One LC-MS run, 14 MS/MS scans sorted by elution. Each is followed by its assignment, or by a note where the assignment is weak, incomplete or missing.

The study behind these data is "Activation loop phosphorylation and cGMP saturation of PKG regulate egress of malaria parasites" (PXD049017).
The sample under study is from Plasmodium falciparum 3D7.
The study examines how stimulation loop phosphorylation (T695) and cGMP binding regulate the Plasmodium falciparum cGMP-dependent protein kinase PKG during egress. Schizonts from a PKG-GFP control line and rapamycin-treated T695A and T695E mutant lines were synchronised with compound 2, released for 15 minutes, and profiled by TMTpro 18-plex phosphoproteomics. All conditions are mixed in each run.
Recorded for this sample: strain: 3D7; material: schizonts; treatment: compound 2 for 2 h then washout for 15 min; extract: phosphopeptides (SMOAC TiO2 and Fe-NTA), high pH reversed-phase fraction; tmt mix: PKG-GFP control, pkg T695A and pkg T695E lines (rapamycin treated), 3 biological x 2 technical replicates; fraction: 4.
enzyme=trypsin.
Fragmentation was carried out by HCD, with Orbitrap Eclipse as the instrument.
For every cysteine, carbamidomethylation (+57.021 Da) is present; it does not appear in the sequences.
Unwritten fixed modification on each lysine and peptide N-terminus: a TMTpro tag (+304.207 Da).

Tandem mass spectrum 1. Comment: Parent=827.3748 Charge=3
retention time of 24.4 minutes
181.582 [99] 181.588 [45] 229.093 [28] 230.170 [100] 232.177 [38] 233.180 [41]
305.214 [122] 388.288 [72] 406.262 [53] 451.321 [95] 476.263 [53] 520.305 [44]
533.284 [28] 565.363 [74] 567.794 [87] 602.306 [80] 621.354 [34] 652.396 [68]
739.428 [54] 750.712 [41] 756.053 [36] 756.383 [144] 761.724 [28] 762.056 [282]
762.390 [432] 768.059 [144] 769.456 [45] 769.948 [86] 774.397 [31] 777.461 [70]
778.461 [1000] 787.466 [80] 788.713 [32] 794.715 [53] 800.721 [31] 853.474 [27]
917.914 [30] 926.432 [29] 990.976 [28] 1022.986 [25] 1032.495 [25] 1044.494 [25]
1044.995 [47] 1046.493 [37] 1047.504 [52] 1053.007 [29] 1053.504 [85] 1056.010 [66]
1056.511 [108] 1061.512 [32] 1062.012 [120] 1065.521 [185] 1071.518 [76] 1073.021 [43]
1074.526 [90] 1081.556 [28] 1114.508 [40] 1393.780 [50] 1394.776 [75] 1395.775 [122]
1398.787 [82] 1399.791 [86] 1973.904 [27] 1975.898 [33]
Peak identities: 451.32 y1; 565.36 y2; 652.40 y3; 739.43 y4; 853.47 y5; 1081.56 y7; 406.26 b1; 520.31 b2; 621.35 b3; 476.26 b6^2+; 533.28 b7^2+; 567.79 b8-H3PO4^2+; 794.72 precursor-H3PO4^3+; 305.21 cleaved tag
Ranking:
- TNTSSRNS[+79.9663]S[+79.9663]NNNSSNK	0.90
Mods: phosphorylation on S8 and phosphorylation on S9
Chemical formula: C78[13C]14H158N28[15N]4O43P2
Protein: SNF2 helicase, putative (PF3D7_0624600, C6KT82)
Protein positions: 2648-2663
Protein's organism: Plasmodium falciparum
Measured neutral mass: 2479.103 Da
Order not fixed by the main ion series: S4-R6

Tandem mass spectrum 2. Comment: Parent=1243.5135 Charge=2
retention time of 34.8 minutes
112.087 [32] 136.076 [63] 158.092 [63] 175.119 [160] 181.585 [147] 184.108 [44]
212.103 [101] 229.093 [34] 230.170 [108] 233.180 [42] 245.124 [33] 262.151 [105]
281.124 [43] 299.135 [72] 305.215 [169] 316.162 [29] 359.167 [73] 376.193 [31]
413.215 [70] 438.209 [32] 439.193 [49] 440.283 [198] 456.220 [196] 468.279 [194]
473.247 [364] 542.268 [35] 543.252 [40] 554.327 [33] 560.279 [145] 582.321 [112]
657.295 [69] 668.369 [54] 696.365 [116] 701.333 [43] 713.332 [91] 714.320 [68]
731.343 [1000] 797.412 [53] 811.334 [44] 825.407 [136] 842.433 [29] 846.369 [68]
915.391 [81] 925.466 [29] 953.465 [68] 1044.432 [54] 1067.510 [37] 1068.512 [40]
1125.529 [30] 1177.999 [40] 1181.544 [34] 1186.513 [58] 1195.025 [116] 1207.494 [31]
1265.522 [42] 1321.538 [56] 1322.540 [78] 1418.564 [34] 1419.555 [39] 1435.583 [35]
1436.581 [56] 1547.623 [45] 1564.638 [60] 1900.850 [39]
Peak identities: 175.12 y1; 262.15 y2; 376.19 y3; 473.25 y4; 560.28 y5; 731.34 y7; 846.37 y8; 468.28 b1; 582.32 b2; 696.37 b3; 825.41 b4; 953.47 b5; 1067.51 b6; 1181.54 b8; 158.09 y1-NH3; 245.12 y2-NH3; 359.17 y3-NH3; 456.22 y4-NH3; 542.27 y5-H2O; 543.25 y5-NH3; 657.30 y6-NH3; 713.33 y7-H2O; 714.32 y7-NH3; 915.39 y9-H3PO4; 1044.43 y10-H3PO4; 1207.49 y11-H3PO4; 1321.54 y13-H3PO4; 1435.58 y14-H3PO4; 440.28 a1; 554.33 a2; 668.37 a3; 797.41 a4; 925.47 a5; 184.11 PN-CO internal; 212.10 PN internal; 229.09 NN internal; 281.12 NSP-H2O internal; 299.14 NSP internal; 112.09 immonium R-NH3; 136.08 immonium Y; 305.22 cleaved tag; 1068.51 b6 isotope; 1322.54 y13-H3PO4 isotope; 1436.58 y14-H3PO4 isotope
Ranking:
- YNNEQNGGYES[+79.9663]DGNSPNSR	0.99
Mods: phosphorylation on S11
Chemical formula: C91[13C]7H146N29[15N]2O43P
Protein: Rhoptry neck protein 2 (PF3D7_1452000, Q8IKV6)
Protein positions: 238-256
Protein's organism: Plasmodium falciparum
Measured neutral mass: 2485.012 Da
Order not fixed by the main ion series: Y9-S11, G13-N14

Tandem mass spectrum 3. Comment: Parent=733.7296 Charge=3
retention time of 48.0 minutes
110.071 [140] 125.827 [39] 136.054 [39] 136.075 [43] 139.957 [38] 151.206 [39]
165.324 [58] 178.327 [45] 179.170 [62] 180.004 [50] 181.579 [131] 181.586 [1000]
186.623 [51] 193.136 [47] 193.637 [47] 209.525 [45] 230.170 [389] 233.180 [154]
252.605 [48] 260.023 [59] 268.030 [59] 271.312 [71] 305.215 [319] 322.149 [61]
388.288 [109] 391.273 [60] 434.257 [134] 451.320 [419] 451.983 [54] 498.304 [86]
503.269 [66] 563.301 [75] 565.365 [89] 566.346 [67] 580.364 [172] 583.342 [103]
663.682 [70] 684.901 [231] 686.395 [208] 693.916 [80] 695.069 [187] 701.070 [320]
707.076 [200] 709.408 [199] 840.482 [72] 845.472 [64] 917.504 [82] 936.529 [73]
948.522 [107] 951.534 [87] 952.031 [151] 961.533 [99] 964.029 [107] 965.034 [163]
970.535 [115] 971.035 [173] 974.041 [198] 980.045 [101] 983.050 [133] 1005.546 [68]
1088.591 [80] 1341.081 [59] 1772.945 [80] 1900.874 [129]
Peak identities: 451.32 y1; 580.36 y2; 709.41 y3; 936.53 y5; 434.26 b1; 563.30 b2; 498.30 b3^2+; 1005.55 y6-H3PO4; 583.34 b5-H3PO4^2+; 701.07 precursor-H3PO4^3+; 305.22 cleaved tag
Ranking:
- EEKTS[+79.9663]QVEEK	0.90
- EEKT[+79.9663]SQVEEK	0.10
Mods: phosphorylation on S5
Chemical formula: C73[13C]21H159N16[15N]6O34P
Protein: Uncharacterized protein (PF3D7_1467600, A0A144A2Q6)
Protein positions: 494-503
Protein's organism: Plasmodium falciparum
Measured neutral mass: 2198.167 Da
Order not fixed by the main ion series: T4-S5, Q6-V7

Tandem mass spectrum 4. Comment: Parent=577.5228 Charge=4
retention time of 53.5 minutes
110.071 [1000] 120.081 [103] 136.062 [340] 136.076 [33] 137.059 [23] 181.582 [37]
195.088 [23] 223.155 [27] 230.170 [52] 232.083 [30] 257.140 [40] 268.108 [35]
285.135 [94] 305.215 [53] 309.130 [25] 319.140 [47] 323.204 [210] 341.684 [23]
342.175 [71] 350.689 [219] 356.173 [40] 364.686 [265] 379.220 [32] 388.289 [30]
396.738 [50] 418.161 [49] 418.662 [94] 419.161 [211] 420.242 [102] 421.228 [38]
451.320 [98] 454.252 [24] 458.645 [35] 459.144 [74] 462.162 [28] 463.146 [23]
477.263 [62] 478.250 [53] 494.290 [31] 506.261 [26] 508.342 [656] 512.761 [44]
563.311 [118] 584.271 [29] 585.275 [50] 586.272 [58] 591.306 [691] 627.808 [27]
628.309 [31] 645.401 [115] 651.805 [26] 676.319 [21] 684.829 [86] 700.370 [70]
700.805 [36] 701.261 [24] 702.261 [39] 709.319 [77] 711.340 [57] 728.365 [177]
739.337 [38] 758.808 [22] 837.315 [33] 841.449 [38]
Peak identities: 451.32 y1; 508.34 y2; 645.40 y3; 323.20 y3^2+; 396.74 y4^2+; 454.25 y5^2+; 420.24 b1; 477.26 b2; 591.31 b3; 728.37 b4; 364.69 b4^2+; 841.45 b5; 421.23 b5^2+; 478.25 b6^2+; 627.81 y8-H3PO4^2+; 684.83 y9-H3PO4^2+; 711.34 b4-NH3; 356.17 b4-NH3^2+; 512.76 b7-H3PO4^2+; 651.81 b9-H3PO4^2+; 709.32 b10-H3PO4^2+; 563.31 a3; 700.37 a4; 195.09 HG internal; 257.14 FH-CO internal; 285.14 FH internal; 309.13 GNH internal; 110.07 immonium H; 120.08 immonium F; 136.08 immonium Y; 305.22 cleaved tag; 628.31 y8-H3PO4^2+ isotope
Ranking:
- DGNHINS[+79.9663]YDDFHGK	0.99
Mods: phosphorylation on S7
Chemical formula: C85[13C]14H146N23[15N]4O34P
Protein: Adenylyl cyclase beta (PF3D7_0802600, C0H4R1)
Protein positions: 955-968
Protein's organism: Plasmodium falciparum
Measured neutral mass: 2306.062 Da
Order not fixed by the main ion series: S7-D9

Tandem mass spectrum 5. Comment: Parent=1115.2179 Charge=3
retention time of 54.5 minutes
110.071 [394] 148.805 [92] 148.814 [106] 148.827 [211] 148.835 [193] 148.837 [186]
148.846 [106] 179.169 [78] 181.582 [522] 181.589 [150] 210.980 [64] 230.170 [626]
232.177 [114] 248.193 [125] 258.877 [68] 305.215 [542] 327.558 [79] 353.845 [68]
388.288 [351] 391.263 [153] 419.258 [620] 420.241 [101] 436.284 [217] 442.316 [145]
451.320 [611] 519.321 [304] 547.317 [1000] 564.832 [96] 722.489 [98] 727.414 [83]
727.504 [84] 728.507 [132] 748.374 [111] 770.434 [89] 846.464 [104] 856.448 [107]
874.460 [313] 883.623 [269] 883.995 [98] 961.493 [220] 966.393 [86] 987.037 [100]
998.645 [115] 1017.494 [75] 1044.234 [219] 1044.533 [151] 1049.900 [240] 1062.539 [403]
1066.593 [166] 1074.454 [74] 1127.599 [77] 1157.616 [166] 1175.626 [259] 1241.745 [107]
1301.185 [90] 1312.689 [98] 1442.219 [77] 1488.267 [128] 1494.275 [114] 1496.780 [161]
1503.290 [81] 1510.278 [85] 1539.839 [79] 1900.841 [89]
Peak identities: 451.32 y1; 883.62 y2; 442.32 y2^2+; 998.65 y3; 1241.75 y5; 419.26 b1; 547.32 b2; 874.46 b5; 961.49 b6; 1062.54 b7; 1175.63 b8; 1312.69 b9; 770.43 y8-H3PO4^2+; 884.00 y10-H3PO4^2+; 727.41 b4-H2O; 856.45 b5-H2O; 1044.53 b7-H2O; 1157.62 b8-H2O; 748.37 b11-H3PO4^2+; 391.26 a1; 519.32 a2; 846.46 a5; 110.07 immonium H; 305.22 cleaved tag
Ranking:
- NQPTESTLHS[+79.9663]NLSQT[+79.9663]NEDKK	0.50
- NQPTESTLHS[+79.9663]NLS[+79.9663]QTNEDKK	0.50
Protein: Major facilitator superfamily domain-containing protein, putative (PF3D7_1440800, Q8IL62)
Protein positions: 207-226
Protein's organism: Plasmodium falciparum
Measured neutral mass: 3342.632 Da

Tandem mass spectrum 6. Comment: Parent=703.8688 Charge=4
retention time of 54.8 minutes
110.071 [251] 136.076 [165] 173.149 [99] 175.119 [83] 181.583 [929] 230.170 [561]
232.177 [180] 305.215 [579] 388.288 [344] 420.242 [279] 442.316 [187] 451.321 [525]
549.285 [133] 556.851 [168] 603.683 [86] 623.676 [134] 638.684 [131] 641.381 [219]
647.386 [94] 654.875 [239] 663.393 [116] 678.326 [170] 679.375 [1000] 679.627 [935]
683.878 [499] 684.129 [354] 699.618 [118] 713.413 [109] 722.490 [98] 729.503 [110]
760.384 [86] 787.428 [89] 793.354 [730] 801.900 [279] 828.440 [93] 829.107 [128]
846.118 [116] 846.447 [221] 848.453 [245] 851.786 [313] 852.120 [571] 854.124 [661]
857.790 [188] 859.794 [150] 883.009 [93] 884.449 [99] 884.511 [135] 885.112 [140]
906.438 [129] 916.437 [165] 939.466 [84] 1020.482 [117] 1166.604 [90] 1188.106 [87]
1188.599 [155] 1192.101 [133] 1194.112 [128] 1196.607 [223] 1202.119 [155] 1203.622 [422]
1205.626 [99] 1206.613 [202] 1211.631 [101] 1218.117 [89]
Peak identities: 451.32 y1; 442.32 y2^2+; 556.85 y4^2+; 420.24 b1; 549.29 b2; 678.33 b3; 793.35 b4; 906.44 b5; 1020.48 b6; 760.38 b10^2+; 713.41 y7-H3PO4^2+; 1188.11 y14-H2O^2+; 1188.60 y14-NH3^2+; 801.90 b11-H3PO4^2+; 916.44 b13-H3PO4^2+; 679.38 precursor-H3PO4^4+; 699.62 precursor-NH3^4+; 305.22 cleaved tag; 679.63 precursor-H3PO4^4+ isotope
Ranking:
- DEEDINIRTET[+79.9663]NDKK	0.90
- DEEDINIRT[+79.9663]ETNDKK	0.05
Mods: phosphorylation on T11
Chemical formula: C97[13C]21H198N25[15N]6O44P
Protein: Ubiquitin carboxyl-terminal hydrolase 2, putative (PF3D7_0516700, Q8I3U1)
Protein positions: 728-742
Protein's organism: Plasmodium falciparum
Measured neutral mass: 2811.446 Da
Order not fixed by the main ion series: I7-E10, N12-D13

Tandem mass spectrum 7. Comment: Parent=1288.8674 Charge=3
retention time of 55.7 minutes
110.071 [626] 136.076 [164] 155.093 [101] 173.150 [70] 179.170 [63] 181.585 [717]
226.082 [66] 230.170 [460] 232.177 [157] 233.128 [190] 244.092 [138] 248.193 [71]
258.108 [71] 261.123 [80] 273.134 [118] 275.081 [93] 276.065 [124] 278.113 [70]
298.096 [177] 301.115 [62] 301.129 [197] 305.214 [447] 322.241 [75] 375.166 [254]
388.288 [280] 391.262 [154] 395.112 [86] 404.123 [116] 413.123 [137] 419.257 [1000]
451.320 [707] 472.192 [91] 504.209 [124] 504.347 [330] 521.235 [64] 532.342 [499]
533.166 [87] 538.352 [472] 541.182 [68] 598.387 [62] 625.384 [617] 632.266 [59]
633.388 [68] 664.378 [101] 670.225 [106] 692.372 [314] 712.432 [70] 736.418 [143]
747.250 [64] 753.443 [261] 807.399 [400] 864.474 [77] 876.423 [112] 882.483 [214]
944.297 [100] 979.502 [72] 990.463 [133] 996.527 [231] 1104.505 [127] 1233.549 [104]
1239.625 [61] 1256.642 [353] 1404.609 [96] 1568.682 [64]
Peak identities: 451.32 y1; 538.35 y2; 625.38 y3; 753.44 y4; 882.48 y5; 996.53 y6; 1256.64 y8; 419.26 b1; 532.34 b2; 692.37 b3; 807.40 b4; 736.42 y4-NH3; 864.47 y5-H2O; 979.50 y6-NH3; 1239.63 y8-NH3; 876.42 b5-H3PO4; 990.46 b6-H3PO4; 1104.51 b7-H3PO4; 1233.55 b8-H3PO4; 1404.61 b10-H3PO4; 391.26 a1; 504.35 a2; 664.38 a3; 226.08 NE-H2O internal; 233.13 PY-CO internal; 244.09 NE internal; 258.11 QE internal; 261.12 PY internal; 273.13 YH-CO internal; 275.08 CN internal; 276.07 CD internal; 278.11 NY internal; 298.10 HC internal; 301.12 NEG internal; 301.13 YH internal; 375.17 NPY internal; 404.12 CDQ internal; 413.12 HCD internal; 472.19 GNYH internal; 504.21 PYNE internal; 533.17 CDQE internal; 541.18 HCDQ internal; 632.27 PYNEQ internal; 110.07 immonium H; 136.08 immonium Y; 305.21 cleaved tag
Ranking:
- NLCDS[+79.9663]NNEGNYHCDQECNPYNEQSSK	0.99
Mods: phosphorylation on S5
Chemical formula: C140[13C]14H233N42[15N]4O62PS3
Protein: Kelch domain-containing protein (PF3D7_1210600, Q8I5U3)
Protein positions: 243-268
Protein's organism: Plasmodium falciparum
Measured neutral mass: 3863.580 Da
Order not fixed by the main ion series: S5-N18, P19-Y20

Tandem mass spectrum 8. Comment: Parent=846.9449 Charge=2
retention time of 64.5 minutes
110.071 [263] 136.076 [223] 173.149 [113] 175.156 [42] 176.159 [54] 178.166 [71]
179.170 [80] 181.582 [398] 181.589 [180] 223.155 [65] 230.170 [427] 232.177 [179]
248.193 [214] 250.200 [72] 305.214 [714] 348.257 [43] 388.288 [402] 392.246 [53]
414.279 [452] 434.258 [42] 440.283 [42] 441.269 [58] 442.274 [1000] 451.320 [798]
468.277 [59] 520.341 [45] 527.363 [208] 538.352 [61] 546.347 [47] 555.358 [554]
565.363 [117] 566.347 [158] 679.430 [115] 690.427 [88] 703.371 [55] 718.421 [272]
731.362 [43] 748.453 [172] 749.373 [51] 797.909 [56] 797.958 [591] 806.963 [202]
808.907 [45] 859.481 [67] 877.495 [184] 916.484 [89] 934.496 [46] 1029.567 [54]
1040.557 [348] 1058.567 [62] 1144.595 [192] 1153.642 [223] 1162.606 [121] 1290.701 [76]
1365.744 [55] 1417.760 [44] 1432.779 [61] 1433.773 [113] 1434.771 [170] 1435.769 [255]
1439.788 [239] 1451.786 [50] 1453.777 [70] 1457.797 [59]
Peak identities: 451.32 y1; 566.35 y2; 679.43 y3; 442.27 b1; 555.36 b2; 718.42 b3; 748.45 y4-H3PO4; 877.50 y5-H3PO4; 1040.56 y6-H3PO4; 1153.64 y7-H3PO4; 916.48 b5-H3PO4; 1029.57 b6-H3PO4; 1144.60 b7-H3PO4; 414.28 a1; 527.36 a2; 690.43 a3; 797.96 precursor-H3PO4^2+; 110.07 immonium H; 136.08 immonium Y; 305.21 cleaved tag
Ranking:
- HIYES[+79.9663]LDK	0.98
Mods: phosphorylation on S5
Chemical formula: C61[13C]14H120N13[15N]4O24P
Protein: Cation transporting P-ATPase (PF3D7_0504000, Q8I461)
Protein positions: 1846-1853
Protein's organism: Plasmodium falciparum
Measured neutral mass: 1691.875 Da
Order not fixed by the main ion series: E4-S5

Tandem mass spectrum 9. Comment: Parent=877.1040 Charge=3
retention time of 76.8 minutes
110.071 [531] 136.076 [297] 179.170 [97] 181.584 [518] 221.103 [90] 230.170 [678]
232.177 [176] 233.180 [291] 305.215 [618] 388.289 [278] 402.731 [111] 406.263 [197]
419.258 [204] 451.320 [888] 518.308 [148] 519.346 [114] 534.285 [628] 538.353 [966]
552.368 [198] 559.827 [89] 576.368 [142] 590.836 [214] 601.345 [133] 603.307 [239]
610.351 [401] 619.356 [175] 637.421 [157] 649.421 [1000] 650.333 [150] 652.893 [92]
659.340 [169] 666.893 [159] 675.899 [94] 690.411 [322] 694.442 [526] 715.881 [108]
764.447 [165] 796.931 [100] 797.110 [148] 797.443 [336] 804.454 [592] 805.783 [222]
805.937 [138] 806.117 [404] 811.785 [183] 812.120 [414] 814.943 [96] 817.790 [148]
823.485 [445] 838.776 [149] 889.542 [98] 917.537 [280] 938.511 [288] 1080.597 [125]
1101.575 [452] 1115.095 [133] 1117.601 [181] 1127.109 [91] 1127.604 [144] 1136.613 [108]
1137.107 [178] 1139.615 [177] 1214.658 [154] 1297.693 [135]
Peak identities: 451.32 y1; 538.35 y2; 637.42 y3; 694.44 y4; 823.49 y5; 938.51 y6; 1101.58 y7; 1214.66 y8; 419.26 b1; 534.29 b2; 1297.69 y9-H3PO4; 603.31 b3-H3PO4; 518.31 b4-H3PO4^2+; 659.34 b6-H3PO4^2+; 715.88 b7-H3PO4^2+; 136.08 immonium Y; 305.22 cleaved tag
Ranking:
- NDS[+79.9663]KTT[+79.9663]IYDEGVSK	0.75
- NDS[+79.9663]KT[+79.9663]TIYDEGVSK	0.25
Protein: START domain-containing protein (PF3D7_0911100, Q8I341)
Protein positions: 316-329
Protein's organism: Plasmodium falciparum
Measured neutral mass: 2628.290 Da

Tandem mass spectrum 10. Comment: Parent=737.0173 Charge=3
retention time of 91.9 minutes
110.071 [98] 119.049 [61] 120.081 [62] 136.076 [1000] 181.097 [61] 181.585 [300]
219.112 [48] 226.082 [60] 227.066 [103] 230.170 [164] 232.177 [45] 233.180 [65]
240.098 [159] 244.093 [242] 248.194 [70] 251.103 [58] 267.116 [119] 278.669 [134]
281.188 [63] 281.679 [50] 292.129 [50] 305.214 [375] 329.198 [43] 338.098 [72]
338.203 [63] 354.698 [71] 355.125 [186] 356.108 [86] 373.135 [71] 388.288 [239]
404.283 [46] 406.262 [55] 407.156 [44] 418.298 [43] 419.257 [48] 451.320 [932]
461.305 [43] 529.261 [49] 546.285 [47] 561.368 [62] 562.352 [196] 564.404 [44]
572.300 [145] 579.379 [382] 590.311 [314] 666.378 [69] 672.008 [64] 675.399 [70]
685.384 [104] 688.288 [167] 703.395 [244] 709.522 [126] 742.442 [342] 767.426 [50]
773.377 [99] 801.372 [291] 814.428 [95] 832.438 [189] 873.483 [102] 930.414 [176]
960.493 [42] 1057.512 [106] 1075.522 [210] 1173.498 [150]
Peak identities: 451.32 y1; 579.38 y2; 742.44 y3; 873.48 y4; 406.26 b1; 688.29 b3; 801.37 b4; 930.41 b5; 1173.50 b7; 561.37 y2-H2O; 562.35 y2-NH3; 281.68 y2-NH3^2+; 590.31 b3-H3PO4; 703.40 b4-H3PO4; 832.44 b5-H3PO4; 960.49 b6-H3PO4; 1075.52 b7-H3PO4; 773.38 a4; 244.09 QD internal; 292.13 YQ internal; 355.13 EQD-H2O internal; 373.14 EQD internal; 407.16 QDY internal; 136.08 immonium Y; 305.21 cleaved tag
Ranking:
- TS[+79.9663]DIEQDYMYQK	0.98
Mods: phosphorylation on S2
Chemical formula: C81[13C]14H148N17[15N]4O34PS
Protein: Uncharacterized protein (PF3D7_0218100, O96261)
Protein positions: 50-61
Protein's organism: Plasmodium falciparum
Measured neutral mass: 2208.030 Da
Order not fixed by the main ion series: S2-D3, Q6-D7

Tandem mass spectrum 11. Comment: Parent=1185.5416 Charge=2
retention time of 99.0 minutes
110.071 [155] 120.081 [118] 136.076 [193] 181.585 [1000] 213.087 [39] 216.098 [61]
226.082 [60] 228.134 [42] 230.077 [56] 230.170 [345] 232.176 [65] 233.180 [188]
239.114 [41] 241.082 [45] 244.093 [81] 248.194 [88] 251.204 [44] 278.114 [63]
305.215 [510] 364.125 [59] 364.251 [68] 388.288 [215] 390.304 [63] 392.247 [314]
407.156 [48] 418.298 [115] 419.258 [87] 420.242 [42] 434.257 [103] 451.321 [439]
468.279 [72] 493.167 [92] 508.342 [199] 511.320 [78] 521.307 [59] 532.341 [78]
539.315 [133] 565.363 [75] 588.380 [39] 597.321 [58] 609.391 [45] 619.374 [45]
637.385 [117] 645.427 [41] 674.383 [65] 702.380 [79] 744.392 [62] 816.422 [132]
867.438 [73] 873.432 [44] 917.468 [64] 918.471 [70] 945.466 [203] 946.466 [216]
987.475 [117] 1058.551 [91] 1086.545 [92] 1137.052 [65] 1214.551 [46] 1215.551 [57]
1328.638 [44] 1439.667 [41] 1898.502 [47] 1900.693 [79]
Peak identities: 451.32 y1; 508.34 y2; 637.39 y3; 867.44 y5; 392.25 b1; 539.32 b2; 702.38 b3; 816.42 b4; 945.47 b5; 1058.55 b6; 619.37 y3-H2O; 1214.55 y8-H3PO4; 521.31 b2-H2O; 364.25 a1; 511.32 a2; 674.38 a3; 917.47 a5; 407.16 YNE internal; 120.08 immonium F; 136.08 immonium Y; 305.22 cleaved tag; 918.47 a5 isotope; 946.47 b5 isotope; 1215.55 y8-H3PO4 isotope
Ranking:
- SFYNEIYS[+79.9663]DDDEGK	0.95
Mods: phosphorylation on S8
Chemical formula: C89[13C]14H151N18[15N]4O39P
Protein: DNA endonuclease activator Ctp1 C-terminal domain-containing protein (PF3D7_1031300, Q8IJ92)
Protein positions: 711-724
Protein's organism: Plasmodium falciparum
Measured neutral mass: 2369.069 Da
Order not fixed by the main ion series: Y7-D9

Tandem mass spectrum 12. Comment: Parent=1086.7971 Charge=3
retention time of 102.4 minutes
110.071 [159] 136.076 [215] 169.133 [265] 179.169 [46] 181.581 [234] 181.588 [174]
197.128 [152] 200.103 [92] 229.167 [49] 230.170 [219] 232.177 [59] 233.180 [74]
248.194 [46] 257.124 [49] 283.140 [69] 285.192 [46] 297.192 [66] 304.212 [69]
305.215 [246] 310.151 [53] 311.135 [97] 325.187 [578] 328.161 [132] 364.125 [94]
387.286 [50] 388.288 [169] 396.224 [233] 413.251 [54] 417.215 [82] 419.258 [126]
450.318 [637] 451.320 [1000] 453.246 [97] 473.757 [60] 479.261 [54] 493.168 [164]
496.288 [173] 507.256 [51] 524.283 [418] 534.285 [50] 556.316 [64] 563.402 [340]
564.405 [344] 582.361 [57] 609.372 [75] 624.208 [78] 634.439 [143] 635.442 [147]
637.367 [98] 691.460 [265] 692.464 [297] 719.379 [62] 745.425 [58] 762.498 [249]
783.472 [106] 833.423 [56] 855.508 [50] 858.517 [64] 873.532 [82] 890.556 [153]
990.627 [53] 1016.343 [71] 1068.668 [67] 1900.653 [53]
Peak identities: 451.32 y1; 582.36 y2; 745.43 y3; 419.26 b1; 556.32 b2; 719.38 b3; 833.42 b4; 417.22 b4^2+; 473.76 b5^2+; 110.07 immonium H; 136.08 immonium Y; 305.22 cleaved tag
Ranking:
- NHYNLYDS[+79.9663]NS[+79.9663]M[+15.9949]TSYEDVYMK	0.10
- NHYNLY[+79.9663]DSNSM[+15.9949]TSY[+79.9663]EDVYMK	0.10
- NHYNLYDS[+79.9663]NSM[+15.9949]TS[+79.9663]YEDVYMK	0.10
- NHYNLY[+79.9663]DS[+79.9663]NSM[+15.9949]TSYEDVYMK	0.05
Measured neutral mass: 3257.369 Da

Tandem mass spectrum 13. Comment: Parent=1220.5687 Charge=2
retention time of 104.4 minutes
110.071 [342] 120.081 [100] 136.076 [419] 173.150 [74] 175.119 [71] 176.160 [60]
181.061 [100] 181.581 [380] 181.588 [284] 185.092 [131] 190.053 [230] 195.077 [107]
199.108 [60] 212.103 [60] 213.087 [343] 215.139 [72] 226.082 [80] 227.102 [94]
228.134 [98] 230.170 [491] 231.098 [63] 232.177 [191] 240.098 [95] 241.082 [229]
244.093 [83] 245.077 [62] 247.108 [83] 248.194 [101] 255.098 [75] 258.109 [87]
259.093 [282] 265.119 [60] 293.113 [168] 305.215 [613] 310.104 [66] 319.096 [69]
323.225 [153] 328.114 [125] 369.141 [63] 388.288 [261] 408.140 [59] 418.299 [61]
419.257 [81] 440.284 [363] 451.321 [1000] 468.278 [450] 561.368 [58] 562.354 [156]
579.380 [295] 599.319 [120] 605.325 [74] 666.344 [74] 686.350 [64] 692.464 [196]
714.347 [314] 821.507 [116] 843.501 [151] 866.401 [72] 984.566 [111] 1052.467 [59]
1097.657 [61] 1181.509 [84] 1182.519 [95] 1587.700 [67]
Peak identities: 451.32 y1; 579.38 y2; 692.46 y3; 821.51 y4; 984.57 y5; 1097.66 y6; 468.28 b1; 599.32 b2; 714.35 b3; 561.37 y2-H2O; 562.35 y2-NH3; 440.28 a1; 686.35 a3; 136.08 immonium Y; 305.22 cleaved tag
Ranking:
- YMDM[+15.9949]S[+79.9663]GEELYEIQK	0.99
Mods: oxidation on M4 and phosphorylation on S5
Chemical formula: C91[13C]14H165N18[15N]4O37PS2
Protein: DNA2/NAM7 helicase, putative (PF3D7_1010200, Q8IJU3)
Protein positions: 1618-1631
Protein's organism: Plasmodium falciparum
Measured neutral mass: 2439.123 Da
Order not fixed by the main ion series: M4-E8

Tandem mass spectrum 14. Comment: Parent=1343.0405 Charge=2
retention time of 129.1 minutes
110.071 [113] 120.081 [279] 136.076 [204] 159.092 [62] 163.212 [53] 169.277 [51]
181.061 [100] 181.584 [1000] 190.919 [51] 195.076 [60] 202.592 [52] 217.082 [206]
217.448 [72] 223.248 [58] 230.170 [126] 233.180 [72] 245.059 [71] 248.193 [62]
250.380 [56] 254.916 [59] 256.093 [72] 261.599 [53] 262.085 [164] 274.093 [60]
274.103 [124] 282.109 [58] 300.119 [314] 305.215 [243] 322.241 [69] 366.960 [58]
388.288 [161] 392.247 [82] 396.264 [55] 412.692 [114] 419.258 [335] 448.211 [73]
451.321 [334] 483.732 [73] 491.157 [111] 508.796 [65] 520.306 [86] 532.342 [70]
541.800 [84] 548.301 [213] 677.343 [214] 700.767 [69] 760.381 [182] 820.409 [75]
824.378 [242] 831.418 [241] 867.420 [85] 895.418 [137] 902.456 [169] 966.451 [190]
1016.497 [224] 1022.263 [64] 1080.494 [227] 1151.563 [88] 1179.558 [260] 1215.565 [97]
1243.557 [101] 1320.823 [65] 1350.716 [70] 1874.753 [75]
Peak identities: 419.26 b1; 548.30 b2; 677.34 b3; 824.38 b4; 895.42 b5; 966.45 b6; 1080.49 b7; 1243.56 b8; 217.08 y2-H3PO4; 760.38 b4-CH4SO; 831.42 b5-CH4SO; 902.46 b6-CH4SO; 1016.50 b7-CH4SO; 1179.56 b8-CH4SO; 520.31 a2; 867.42 a5; 1215.57 a8; 491.16 NM[+15.9949]ND internal; 120.08 immonium F; 136.08 immonium Y; 305.22 cleaved tag
Ranking:
- NEEM[+15.9949]AANYLFENM[+15.9949]NDFTS[+79.9663]E	0.90
- NEEM[+15.9949]AANYLFENM[+15.9949]NDFT[+79.9663]SE	0.10
Mods: oxidation on M4, oxidation on M13 and phosphorylation on S18
Chemical formula: C104[13C]7H163N24[15N]2O45PS2
Protein: UV excision repair protein RAD23 (PF3D7_1011700, Q8IJS8)
Protein positions: 371-389
Protein's organism: Plasmodium falciparum
Measured neutral mass: 2684.066 Da
Order not fixed by the main ion series: L9-E19